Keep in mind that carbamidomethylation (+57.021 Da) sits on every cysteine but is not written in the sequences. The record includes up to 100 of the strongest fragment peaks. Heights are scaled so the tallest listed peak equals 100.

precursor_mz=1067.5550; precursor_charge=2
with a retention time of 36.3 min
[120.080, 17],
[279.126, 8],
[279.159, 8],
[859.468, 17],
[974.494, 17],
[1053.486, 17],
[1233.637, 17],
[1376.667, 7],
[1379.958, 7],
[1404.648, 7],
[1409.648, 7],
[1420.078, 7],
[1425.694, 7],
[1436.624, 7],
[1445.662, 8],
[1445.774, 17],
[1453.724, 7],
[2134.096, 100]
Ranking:
1. VFVDVEGLDWDKAWSIVR [0.60]
2. other [0.40]
Precursor neutral mass: 2133.095 Da
Ion assignments:
120.080,F immonium
859.468,b8
974.494,b9
1445.774,y12
2134.096,prec

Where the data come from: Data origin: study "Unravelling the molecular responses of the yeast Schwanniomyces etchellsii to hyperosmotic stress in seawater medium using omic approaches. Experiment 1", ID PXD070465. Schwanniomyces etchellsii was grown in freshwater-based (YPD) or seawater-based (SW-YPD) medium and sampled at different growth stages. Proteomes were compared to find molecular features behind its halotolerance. The sample: organism: Schwanniomyces etchellsii; strain: CECT 11406; material: yeast cells. The protein sample was treated with trypsin for digestion. Note that the instrument was TripleTOF 6600+.